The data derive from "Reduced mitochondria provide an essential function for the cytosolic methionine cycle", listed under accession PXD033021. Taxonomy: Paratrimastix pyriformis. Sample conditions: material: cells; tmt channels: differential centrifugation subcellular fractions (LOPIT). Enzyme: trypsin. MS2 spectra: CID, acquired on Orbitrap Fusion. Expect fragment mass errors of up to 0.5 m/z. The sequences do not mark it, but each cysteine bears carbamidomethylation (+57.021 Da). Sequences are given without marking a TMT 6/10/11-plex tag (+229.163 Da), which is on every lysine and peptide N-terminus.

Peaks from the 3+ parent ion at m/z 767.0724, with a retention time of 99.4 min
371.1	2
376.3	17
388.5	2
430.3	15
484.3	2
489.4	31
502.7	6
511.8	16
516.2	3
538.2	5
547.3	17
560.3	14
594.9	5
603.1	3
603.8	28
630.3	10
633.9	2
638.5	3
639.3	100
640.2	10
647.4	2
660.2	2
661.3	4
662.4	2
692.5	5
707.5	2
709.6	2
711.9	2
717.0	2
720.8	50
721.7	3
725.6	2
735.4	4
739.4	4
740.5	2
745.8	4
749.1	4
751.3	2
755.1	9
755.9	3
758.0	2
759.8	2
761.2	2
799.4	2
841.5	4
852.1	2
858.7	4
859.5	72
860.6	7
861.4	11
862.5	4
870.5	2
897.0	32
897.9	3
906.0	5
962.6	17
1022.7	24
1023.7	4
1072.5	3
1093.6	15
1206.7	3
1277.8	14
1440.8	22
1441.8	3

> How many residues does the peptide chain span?
The peptide has 19 residues.

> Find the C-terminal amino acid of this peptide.
K, that is, lysine.

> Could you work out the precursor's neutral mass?
Computed: 2298.195 Da. Method: (m/z − 1.00728) × 3.

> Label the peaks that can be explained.
376.3 -> y(1), 489.4 -> y(2), 560.3 -> y(3), 859.5 -> y(6), 430.3 -> y(6)++, 1022.7 -> y(7), 1277.8 -> y(10), 725.6 -> y(12)++, 692.5 -> b(5), 1440.8 -> b(13), 720.8 -> b(13)++, 906.0 -> b(17)++, 962.6 -> b(18)++, 841.5 -> y(6)-H2O, 711.9 -> b(13)-H2O++, 861.4 -> b(16)-H2O++, 897.0 -> b(17)-H2O++, 511.8 -> b(9)++ or y(7)++, 547.3 -> b(10)++ or y(8)++, 603.8 -> b(11)++ or y(9)++, 630.3 -> b(12)-H2O++ or y(10)-H2O++, 639.3 -> b(12)++ or y(10)++, 1093.6 -> y(8) or b(10), 860.6 -> y(6) isotope, 1023.7 -> y(7) isotope, 1441.8 -> b(13) isotope

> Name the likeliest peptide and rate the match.
SASGCGTGDALAYPTTALK
ID confidence: high
Alternatives: none close

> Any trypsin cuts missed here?
Zero.

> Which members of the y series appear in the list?
y1, y2, y3, y6, y7, y10 and y12.

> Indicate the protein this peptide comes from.
DNA double-strand break repair Rad50 ATPase (PAPYR_7338, A0ABQ8UHA0), residues 1612 to 1630.

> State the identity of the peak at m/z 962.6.
The ion at m/z 962.6 is b(18)++, corresponding to the first 18 residues (SASGCGTGDALAYPTTAL), charge 2+.